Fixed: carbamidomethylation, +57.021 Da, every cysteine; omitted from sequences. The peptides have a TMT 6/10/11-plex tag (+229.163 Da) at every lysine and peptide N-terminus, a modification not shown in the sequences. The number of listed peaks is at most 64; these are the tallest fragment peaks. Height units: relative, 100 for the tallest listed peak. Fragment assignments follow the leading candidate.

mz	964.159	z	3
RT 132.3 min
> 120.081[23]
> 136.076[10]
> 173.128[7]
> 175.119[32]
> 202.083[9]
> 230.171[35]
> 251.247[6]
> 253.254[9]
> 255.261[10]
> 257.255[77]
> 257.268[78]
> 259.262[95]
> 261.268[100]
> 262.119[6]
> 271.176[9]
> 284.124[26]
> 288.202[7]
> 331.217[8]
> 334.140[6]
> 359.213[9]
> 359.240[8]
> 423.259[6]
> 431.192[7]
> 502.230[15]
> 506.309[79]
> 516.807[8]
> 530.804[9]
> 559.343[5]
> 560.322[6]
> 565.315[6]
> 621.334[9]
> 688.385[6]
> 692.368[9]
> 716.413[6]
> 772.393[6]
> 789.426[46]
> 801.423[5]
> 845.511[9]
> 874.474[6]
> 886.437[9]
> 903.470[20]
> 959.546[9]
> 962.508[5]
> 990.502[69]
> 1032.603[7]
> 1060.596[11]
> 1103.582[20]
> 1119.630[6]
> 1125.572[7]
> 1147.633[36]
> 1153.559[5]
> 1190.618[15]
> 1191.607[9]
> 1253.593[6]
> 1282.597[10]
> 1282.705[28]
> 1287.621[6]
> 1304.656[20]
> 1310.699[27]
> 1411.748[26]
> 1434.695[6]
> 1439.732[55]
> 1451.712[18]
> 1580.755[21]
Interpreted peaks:
175.119  y1 +R
288.202  y2 +I
359.240  y3 +A
506.309  y4 +F
621.334  y5 +D
692.368  y6 +A
789.426  y7 +P
903.470  y8 +N
990.502  y9 +S
1103.582  y10 +L
1190.618  y11 +S
1304.656  y12 +N
1451.712  y13 +F
1580.755  y14 +E
359.213  b1 +E
845.511  b3 +KE
423.259  b3++
959.546  b4 +N
1060.596  b5 +T
530.804  b5++
1147.633  b6 +S
1310.699  b7 +Y
1439.732  b8 +E
271.176  y2-NH3
772.393  y7-NH3
886.437  y8-NH3
1287.621  y12-NH3
1434.695  y13-NH3
565.315  b6-H2O++
331.217  a1
1032.603  a5
1282.705  a7
1411.748  a8
202.083  int. NS
262.119  int. FN
284.124  int. PAD
334.140  int. ADF
431.192  int. PADF
502.230  int. PADFA
120.081  F immonium
136.076  Y immonium
230.171  tag ion
Top hit: EKENTSYEFNSLSNPADFAIR (prob. 99%)
Mods: only the fixed ones
Theoretical neutral mass: 2889.4550 Da
Neutral mass: 2889.455 Da
Residues whose order the peaks leave open: K2-E3

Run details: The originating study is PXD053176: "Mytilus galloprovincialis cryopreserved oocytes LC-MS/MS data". The analysed material came from Mytilus galloprovincialis. Sample details: material: oocytes; multiplexed conditions: seawater control, DMSO 1.5 M, ethylene glycol 1.5 M, each cryoprotectant with flash freezing or monitored slow freezing; fraction: 4. Cleavage enzyme: trypsin. For these measurements the instrument was LTQ Orbitrap Elite.